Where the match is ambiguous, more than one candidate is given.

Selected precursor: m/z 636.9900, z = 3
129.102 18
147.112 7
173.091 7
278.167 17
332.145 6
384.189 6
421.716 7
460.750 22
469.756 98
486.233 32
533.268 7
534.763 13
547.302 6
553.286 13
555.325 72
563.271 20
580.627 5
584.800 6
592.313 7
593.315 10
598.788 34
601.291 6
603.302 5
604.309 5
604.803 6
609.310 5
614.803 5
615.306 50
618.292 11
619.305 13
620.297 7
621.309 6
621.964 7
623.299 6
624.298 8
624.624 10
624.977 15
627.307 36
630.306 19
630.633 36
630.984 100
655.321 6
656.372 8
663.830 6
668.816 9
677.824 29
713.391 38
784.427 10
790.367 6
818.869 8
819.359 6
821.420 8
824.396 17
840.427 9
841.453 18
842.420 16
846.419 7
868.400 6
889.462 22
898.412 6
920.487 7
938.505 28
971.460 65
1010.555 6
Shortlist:
#1 MPSRQLEEPGAGTPSPVR, highly likely
Elemental formula: C80H133N25O27S | Precursor mass error: -2.2 ppm | Bonds covered: 8 of 17 | Measured neutral mass: 1907.948 Da | Order taken from the database: P2-E7, P14-R18
Peak labels:
278.167,y5^2+
384.189,PGAGT internal
421.716,b7^2+
460.750,y10-18^2+
469.756,y10^2+
486.233,b8^2+
534.763,b9^2+
555.325,y5
563.271,b10^2+
593.315,y17^3+
598.788,b11^2+
618.292,b12-18^2+
627.307,b12^2+
630.984,precursor-18^3+
656.372,y6
668.816,b13-18^2+
677.824,b13^2+
713.391,y7
784.427,y8
841.453,y9
842.420,b7
889.462,y17^2+
920.487,y10-18
938.505,y10
971.460,b8

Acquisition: Recorded for this sample: run type: standard. Fragmentation was carried out by HCD. The peptides are synthetic standards.